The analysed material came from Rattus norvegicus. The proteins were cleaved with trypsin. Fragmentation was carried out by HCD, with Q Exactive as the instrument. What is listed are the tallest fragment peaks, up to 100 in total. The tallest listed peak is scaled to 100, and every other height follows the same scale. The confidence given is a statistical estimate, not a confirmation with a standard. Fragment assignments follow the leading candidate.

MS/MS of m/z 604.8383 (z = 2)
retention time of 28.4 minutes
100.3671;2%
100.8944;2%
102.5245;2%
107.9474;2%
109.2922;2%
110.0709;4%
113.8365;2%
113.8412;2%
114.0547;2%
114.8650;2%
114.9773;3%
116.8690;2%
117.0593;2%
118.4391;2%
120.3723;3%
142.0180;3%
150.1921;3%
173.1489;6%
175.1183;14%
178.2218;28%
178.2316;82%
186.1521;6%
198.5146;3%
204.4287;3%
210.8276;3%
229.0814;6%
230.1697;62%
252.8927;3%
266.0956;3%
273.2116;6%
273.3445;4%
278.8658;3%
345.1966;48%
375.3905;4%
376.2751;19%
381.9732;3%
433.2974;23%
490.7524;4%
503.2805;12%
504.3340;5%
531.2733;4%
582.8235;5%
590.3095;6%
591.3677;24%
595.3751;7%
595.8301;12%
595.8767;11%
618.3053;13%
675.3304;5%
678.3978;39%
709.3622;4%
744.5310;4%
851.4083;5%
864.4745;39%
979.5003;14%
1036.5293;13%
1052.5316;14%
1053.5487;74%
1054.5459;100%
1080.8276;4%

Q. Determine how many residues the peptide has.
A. 7 residues long.

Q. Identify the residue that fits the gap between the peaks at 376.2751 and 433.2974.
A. Taking the difference yields 57.0223, in agreement with glycine (G), residue mass 57.0215.

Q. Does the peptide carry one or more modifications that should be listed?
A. Yes. To be listed: a TMT 6/10/11-plex tag on the N-terminus and a TMT 6/10/11-plex tag on K7.

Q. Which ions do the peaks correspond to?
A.
- 376.2751: y(1) +K[TMT6plex]
- 433.2974: y(2) +G
- 591.3677: y(4) +GT
- 678.3978: y(5) +S
- 864.4745: y(6) +W
- 345.1966: b(1) +[TMT6plex]-D
- 531.2733: b(2) +W
- 618.3053: b(3) +S
- 675.3304: b(4) +G
- 503.2805: a(2)
- 590.3095: a(3)
- 595.8301: prec-H2O++
- 230.1697: cleaved tag

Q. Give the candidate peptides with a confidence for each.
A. [TMT6plex]-DWSGTGK[TMT6plex]
Certainty: firm, 99%

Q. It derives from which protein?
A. Carnosine N-methyltransferase (Carnmt1, Q5BJZ6), residues 159 to 165.

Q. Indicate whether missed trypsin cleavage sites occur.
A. Zero.

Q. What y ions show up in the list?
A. y1, y2, y4, y5 and y6.

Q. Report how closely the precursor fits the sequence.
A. Against the calculated m/z of 604.8374, the error is +1.5 ppm.